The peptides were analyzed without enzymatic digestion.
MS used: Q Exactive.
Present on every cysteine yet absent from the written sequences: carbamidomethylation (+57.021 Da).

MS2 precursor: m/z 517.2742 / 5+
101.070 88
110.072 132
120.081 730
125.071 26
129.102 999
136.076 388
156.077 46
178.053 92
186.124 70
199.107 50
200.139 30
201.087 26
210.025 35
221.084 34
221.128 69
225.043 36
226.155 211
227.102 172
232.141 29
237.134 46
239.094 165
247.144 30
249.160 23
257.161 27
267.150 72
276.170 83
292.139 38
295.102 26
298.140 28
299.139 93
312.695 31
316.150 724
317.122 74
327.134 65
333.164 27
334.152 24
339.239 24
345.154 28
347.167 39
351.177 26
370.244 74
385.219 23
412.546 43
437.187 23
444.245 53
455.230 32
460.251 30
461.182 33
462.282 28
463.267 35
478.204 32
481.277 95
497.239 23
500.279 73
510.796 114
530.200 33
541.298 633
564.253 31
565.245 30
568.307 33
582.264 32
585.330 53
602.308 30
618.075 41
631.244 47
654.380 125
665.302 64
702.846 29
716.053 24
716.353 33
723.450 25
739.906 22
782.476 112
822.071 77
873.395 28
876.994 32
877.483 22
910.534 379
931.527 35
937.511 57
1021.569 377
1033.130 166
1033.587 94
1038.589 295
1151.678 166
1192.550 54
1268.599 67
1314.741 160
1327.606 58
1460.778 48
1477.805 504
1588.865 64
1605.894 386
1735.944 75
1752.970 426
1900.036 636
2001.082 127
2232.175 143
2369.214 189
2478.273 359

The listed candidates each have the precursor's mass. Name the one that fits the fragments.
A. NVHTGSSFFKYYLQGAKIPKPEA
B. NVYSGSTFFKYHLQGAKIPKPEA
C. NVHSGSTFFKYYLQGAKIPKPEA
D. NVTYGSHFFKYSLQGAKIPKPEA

C, peptide NVHSGSTFFKYYLQGAKIPKPEA. Ion matches (b and y): 18 for A, 10 for B, 20 for C and 9 for D.

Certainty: firm
Labelled peaks: 101.070 is imm Q, 110.072 is imm H, 120.081 is imm F, 136.076 is imm Y, 186.124 is a2, 199.107 is internal PE-CO, 200.139 is internal AK, 201.087 is y2-H2O, 226.155 is internal PK, 227.102 is internal PE, 237.134 is internal VH, 257.161 is internal GAK, 276.170 is internal FK, 298.140 is y3-H2O, 299.139 is internal YY-CO, 316.150 is y3, 327.134 is internal YY, 333.164 is b3-H2O, 334.152 is b3-NH3, 339.239 is internal KIP, 351.177 is b3, 370.244 is internal GAKI, 385.219 is internal QGAK, 444.245 is y4, 455.230 is internal KYY, 478.204 is b5-NH3, 510.796 is y10-H2O++, 541.298 is y5, 564.253 is b6-H2O, 582.264 is b6, 654.380 is y6, 665.302 is b7-H2O, 782.476 is y7, 876.994 is y15++, 910.534 is y9, 1021.569 is y10-NH3, 1038.589 is y10, 1151.678 is y11, 1268.599 is b11, 1314.741 is y12, 1460.778 is y13-NH3, 1477.805 is y13, 1588.865 is y14-NH3, 1605.894 is y14, 1735.944 is y15-NH3, 1752.970 is y15, 1900.036 is y16, 2001.082 is y17, 2232.175 is y20, 2369.214 is y21